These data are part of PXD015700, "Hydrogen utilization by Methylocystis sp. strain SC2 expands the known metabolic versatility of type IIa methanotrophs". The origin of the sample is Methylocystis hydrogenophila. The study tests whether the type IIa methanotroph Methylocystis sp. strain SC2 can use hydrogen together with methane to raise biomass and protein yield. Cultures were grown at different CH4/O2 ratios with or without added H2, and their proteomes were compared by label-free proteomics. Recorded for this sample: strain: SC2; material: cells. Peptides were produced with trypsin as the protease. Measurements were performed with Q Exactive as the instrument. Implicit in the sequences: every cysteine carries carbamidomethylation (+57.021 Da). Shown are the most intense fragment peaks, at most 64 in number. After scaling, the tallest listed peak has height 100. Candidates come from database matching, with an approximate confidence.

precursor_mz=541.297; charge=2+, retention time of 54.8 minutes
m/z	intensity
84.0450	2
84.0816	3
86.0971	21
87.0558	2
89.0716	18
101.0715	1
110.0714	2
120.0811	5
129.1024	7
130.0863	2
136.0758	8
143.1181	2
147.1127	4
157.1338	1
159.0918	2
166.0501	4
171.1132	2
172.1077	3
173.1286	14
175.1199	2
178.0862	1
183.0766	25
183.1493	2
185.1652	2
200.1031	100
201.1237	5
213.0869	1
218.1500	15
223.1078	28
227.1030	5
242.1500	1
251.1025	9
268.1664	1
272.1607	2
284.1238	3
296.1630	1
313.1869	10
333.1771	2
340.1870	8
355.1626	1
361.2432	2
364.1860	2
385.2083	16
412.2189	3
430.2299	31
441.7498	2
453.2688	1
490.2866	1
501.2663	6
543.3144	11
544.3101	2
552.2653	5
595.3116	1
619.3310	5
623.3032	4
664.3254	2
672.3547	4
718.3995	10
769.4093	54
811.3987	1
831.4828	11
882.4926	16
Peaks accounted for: 147.1127 y1, 218.1500 y2, 333.1771 y3, 430.2299 y4, 543.3144 y5, 272.1607 y5^2+, 672.3547 y6, 769.4093 y7, 385.2083 y7^2+, 882.4926 y8, 441.7498 y8^2+, 200.1031 b2, 313.1869 b3, 129.1024 y1-H2O, 130.0863 y1-NH3, 201.1237 y2-NH3, 412.2189 y4-H2O, 183.0766 b2-NH3, 296.1630 b3-NH3, 172.1077 a2, 213.0869 int PD, 227.1030 int PE, 242.1500 int QL, 284.1238 int PDA, 340.1870 int LPE, 453.2688 int LPEL, 552.2653 int PELPD, 623.3032 int PELPDA, 84.0450 immonium E-H2O, 84.0816 immonium K-NH3, 86.0971 immonium L/I, 101.0715 immonium Q
Peptide call: AQLPELPDAK
Match confidence: 99%
Monoisotopic mass: 1080.5815 Da
Intensity explained: 71%
Bond coverage: 8 of 9
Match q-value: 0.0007
Observed mass: 1080.579 Da